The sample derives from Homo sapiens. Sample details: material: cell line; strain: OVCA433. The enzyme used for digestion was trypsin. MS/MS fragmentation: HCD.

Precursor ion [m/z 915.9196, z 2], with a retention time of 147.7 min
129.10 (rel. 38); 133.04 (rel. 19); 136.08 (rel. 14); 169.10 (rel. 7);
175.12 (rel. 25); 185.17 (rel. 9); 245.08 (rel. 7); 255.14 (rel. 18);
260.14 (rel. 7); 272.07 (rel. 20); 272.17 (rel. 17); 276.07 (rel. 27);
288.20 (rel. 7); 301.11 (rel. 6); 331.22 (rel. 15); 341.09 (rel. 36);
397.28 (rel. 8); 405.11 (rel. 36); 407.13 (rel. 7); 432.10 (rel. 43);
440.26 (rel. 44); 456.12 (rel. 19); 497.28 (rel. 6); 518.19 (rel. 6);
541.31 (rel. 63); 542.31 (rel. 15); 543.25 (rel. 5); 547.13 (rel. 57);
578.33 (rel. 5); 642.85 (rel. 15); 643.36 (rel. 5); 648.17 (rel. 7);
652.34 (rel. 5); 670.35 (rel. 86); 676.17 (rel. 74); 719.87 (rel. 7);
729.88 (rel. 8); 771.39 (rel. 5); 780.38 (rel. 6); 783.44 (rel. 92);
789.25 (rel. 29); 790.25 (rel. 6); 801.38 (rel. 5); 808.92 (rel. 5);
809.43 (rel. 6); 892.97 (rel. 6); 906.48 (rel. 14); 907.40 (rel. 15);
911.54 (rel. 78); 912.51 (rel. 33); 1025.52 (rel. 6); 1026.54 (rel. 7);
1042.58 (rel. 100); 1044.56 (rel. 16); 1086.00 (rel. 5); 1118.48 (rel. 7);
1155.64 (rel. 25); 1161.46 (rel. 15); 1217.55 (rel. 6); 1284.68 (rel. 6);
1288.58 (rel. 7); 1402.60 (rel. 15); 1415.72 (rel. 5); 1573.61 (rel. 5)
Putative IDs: {"(-17.03)-QC(+57.02)C(+57.02)DEIMKIETPAPR": "firm, 99%"}
Monoisotopic mass: 1829.8110 Da | Bonds covered: 12 of 14 | Protein match: Rhotekin (RTKN, Q9BST9) | Species: Homo sapiens | Precursor neutral mass: 1829.825 Da | Order not fixed by the main ion series: Q1-C2, P12-A13
Peak identities: imm C(cam) = 133.04, PA internal = 169.10, y1 = 175.12, DE internal = 245.08, y2-NH3 = 255.14, MK internal = 260.14, b2 = 272.07, y2 = 272.17, C(+57.02)D internal = 276.07, C(+57.02)DE internal = 405.11, b3 = 432.10, y4 = 440.26, C(+57.02)DEI internal = 518.19, y5 = 541.31, b4 = 547.13, y10(2+) = 578.33, y11(2+) = 642.85, y6-H2O = 652.34, y6 = 670.35, b5 = 676.17, y13(2+) = 780.38, y7 = 783.44, b6 = 789.25, parent-NH3(2+) = 907.40, y8 = 911.54, y9 = 1042.58, y10 = 1155.64, b9 = 1161.46, y11 = 1284.68